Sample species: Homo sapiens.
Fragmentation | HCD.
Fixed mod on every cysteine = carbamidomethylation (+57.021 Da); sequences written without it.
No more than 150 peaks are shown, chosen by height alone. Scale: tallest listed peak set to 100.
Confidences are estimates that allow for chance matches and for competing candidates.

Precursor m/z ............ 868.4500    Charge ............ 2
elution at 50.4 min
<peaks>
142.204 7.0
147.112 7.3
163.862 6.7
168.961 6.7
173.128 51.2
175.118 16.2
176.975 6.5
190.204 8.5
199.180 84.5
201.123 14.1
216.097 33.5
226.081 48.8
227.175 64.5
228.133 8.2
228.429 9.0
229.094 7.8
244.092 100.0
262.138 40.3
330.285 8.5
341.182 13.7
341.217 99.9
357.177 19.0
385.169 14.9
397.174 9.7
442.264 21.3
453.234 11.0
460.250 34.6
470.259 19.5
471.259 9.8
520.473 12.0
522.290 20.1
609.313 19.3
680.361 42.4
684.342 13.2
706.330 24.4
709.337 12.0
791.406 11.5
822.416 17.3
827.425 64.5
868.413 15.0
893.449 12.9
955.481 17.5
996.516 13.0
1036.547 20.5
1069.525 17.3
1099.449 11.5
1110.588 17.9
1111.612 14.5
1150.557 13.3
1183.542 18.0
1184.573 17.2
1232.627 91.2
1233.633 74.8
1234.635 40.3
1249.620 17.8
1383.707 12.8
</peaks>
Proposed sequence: (-17.03)-QIKSLNNQFASFIDK
Estimated confidence: very high
Mods: cyclisation to pyroglutamate on the N-terminus
Theoretical neutral mass: 1734.8941 Da
Mass error: -5.0 ppm
Explained intensity: 14%
Cleavages seen: 7 of 14
Source protein: Keratin, type II cytoskeletal 1 (KRT1, P04264)
Protein positions: 183-197
Measured neutral mass: 1734.885 Da
Order not shown by the fragments: Q1-N6, A10-S11, F12-I13
Ion assignments: y1 +K 147.112, y2 +D 262.138, y4 +FI 522.290, y6 +AS 680.361, y7 +F 827.425, y8 +Q 955.481, y9 +N 1069.525